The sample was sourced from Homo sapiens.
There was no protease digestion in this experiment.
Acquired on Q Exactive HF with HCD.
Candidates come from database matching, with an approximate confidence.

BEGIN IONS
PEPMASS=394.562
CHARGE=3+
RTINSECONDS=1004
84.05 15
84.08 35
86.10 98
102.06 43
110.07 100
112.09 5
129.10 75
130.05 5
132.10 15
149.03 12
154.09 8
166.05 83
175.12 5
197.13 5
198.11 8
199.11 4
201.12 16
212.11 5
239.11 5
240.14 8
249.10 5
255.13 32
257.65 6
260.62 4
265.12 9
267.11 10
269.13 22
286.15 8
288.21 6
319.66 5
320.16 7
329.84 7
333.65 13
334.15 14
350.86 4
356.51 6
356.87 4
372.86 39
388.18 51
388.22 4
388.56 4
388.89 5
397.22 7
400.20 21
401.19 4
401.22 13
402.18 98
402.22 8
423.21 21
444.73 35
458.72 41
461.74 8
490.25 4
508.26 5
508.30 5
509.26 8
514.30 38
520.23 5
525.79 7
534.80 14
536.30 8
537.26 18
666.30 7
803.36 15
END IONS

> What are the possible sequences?
  REHLKEEKL | very strong, 99%

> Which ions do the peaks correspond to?
132.10 y(1) | 286.15 b(2) | 423.21 b(3) | 212.11 b(3)^2 | 536.30 b(4) | 397.22 b(6)^2 | 461.74 b(7)^2 | 525.79 b(8)^2 | 388.22 b(6)-H2O^2 | 508.30 a(4) | 388.56 p-H2O^3 | 388.89 p-NH3^3 | 84.05 imm E-H2O | 84.08 imm K-NH3 | 86.10 imm L/I | 102.06 imm E | 110.07 imm H | 112.09 imm R-NH3
Probable co-eluting peptide: RENHEPERL [z=3] - 288.21 y(2) | 400.20 b(3) | 514.30 y(4) | 537.26 b(4) | 666.30 b(5)